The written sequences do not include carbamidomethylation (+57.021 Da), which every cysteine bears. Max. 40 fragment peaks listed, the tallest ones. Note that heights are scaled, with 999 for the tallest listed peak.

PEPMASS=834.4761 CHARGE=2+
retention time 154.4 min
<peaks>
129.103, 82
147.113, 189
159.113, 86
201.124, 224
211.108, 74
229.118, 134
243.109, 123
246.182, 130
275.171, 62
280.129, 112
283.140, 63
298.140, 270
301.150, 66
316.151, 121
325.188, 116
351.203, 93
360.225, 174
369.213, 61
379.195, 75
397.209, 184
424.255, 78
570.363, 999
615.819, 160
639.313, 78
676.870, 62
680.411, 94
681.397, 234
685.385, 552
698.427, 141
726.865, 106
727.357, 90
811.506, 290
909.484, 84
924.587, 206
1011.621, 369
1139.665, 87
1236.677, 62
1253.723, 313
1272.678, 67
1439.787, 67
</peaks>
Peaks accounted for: 147.113 y1, 246.182 y2, 360.225 y3, 570.363 y5, 698.427 y6, 811.506 y7, 924.587 y8, 1011.621 y9, 1253.723 y11, 229.118 b2, 316.151 b3, 129.103 y1-H2O, 681.397 y6-NH3, 211.108 b2-H2O, 298.140 b3-H2O, 397.209 b4-H2O, 639.313 b6-H2O, 201.124 a2, 243.109 internal NQ, 283.140 internal SVN-H2O, 301.150 internal SVN, 325.188 internal PLN, 424.255 internal PLNV
Hits: {"EVSVNQSLLQPLNVK": "99%"}
Chemical formula: C73H126N20O24 | Mass error: +7.3 ppm | Bonds covered: 11 of 14 | From protein: Keratin, type II cytoskeletal 2 epidermal (KRT2, P35908)

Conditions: The sample was obtained from Homo sapiens. Recorded for this sample: material: colorectal tissue, microdissected cells (FFPE); clinical group: cancer. Fragmented by HCD.